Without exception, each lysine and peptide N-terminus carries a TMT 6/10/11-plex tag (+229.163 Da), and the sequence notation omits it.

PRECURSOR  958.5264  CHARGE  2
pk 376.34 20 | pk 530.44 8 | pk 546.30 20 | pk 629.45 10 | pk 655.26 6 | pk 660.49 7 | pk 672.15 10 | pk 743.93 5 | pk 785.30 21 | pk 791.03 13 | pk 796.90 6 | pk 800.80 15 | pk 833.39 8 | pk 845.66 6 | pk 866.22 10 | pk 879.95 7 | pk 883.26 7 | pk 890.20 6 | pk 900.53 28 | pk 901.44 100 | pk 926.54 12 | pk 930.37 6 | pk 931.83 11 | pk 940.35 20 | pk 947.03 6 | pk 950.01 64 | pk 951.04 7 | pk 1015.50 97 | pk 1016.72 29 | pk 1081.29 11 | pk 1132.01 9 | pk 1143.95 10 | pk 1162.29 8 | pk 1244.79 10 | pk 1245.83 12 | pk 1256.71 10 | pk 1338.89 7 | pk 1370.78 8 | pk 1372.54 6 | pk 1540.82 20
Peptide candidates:
* ANGAEIDDGAINGIK | firm
Elemental formula: C76[13C]8H140N20[15N]2O28
Calculated monoisotopic mass: 1915.0417 Da
Intensity explained: 62%
Bonds covered: 7 of 14
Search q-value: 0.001
Observed mass: 1915.038 Da
Residues whose order the peaks leave open: A1-E5, G9-I11, G13-I14
Peak labels:
| m/z | ion |
|---|---|
| 376.34 | y1 |
| 546.30 | y3 |
| 660.49 | y4 |
| 901.44 | y7 |
| 1244.79 | y10 |
| 672.15 | b5 |
| 785.30 | b6 |
| 900.53 | b7 |
| 1015.50 | b8 |
| 1256.71 | b11 |
| 1370.78 | b12 |
| 1540.82 | b14 |
| 655.26 | b5-NH3 |
| 950.01 | p-H2O²⁺ |

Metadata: Protease: trypsin. Peptides were fragmented with CID and the spectra were recorded on Orbitrap Fusion Lumos. Expect fragment mass errors of up to 0.5 m/z.